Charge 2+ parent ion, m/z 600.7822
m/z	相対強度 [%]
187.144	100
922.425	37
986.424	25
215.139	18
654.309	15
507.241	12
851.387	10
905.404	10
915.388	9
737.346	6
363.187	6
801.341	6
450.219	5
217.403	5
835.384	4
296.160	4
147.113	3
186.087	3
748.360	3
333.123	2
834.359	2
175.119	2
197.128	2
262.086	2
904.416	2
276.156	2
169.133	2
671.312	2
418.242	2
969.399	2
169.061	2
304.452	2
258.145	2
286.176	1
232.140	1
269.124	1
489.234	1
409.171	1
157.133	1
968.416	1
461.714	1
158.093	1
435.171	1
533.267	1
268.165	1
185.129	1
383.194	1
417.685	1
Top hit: TIANM[Oxidation]FGSSEK
Certainty: 99%
Mods: oxidation on M5
Elemental formula: C50H81N13O19S
Matched intensity: 85%
Bonds covered: 9 of 10
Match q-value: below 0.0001
Source protein: Lymphoid-specific helicase (HELLS, Q9NRZ9)
Species: Homo sapiens
Explained peaks: 147.11 = y1, 157.13 = internal IA-CO, 158.09 = internal AN-CO, 185.13 = internal IA, 186.09 = internal AN, 187.14 = a2, 197.13 = b2-H2O, 215.14 = b2, 258.15 = y2-H2O, 262.09 = internal NM[Oxidation], 268.17 = b3-H2O, 276.16 = y2, 286.18 = b3, 333.12 = internal ANM[Oxidation], 363.19 = y3, 383.19 = b4-NH3, 450.22 = y4, 489.23 = y5-H2O, 507.24 = y5, 654.31 = y6, 737.35 = y7-CH4SO, 801.34 = y7, 851.39 = y8-CH4SO, 915.39 = y8, 922.43 = y9-CH4SO, 968.42 = y9-H2O, 969.40 = y9-NH3, 986.42 = y9

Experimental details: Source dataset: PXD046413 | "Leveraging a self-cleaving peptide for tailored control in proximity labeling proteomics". The sample was sourced from Homo sapiens. Recorded for this sample: material: cells; extract: streptavidin pull-down of biotinylated proteins. The protease used was trypsin. Analysis was carried out on Q Exactive HF. The software merged each recognised isotope cluster into one peak at charge 1.